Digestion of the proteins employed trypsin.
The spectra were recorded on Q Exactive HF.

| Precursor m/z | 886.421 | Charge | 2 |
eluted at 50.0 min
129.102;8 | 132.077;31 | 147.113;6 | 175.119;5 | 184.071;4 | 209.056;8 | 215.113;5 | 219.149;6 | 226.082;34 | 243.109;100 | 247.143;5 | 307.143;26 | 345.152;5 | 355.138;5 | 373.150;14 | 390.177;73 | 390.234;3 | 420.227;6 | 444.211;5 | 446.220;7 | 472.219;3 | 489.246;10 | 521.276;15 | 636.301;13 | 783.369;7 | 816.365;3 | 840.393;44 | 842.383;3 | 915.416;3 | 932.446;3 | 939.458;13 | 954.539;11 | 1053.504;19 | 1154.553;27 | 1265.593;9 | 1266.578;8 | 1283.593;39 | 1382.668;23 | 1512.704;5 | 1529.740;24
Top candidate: NQFVETNVGFDTIC[Carbamidomethyl]K - 0.99
Mods: carbamidomethylation on C14 | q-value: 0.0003 | Measured neutral mass: 1770.827 Da | Residues whose order the peaks leave open: N1-Q2
What each peak is:
129.102  y1-H2O
147.113  y1
215.113  a2
219.149  internal FV-CO
226.082  b2-NH3
243.109  b2
247.143  internal FV
307.143  y2
373.150  b3-NH3
390.177  b3
420.227  y3
444.211  internal VETN
472.219  b4-NH3
489.246  b4
521.276  y4
636.301  y5
783.369  y6
840.393  y7
915.416  b8-NH3
932.446  b8
939.458  y8
1053.504  y9
1154.553  y10
1265.593  y11-H2O
1266.578  y11-NH3
1283.593  y11
1382.668  y12
1512.704  y13-NH3
1529.740  y13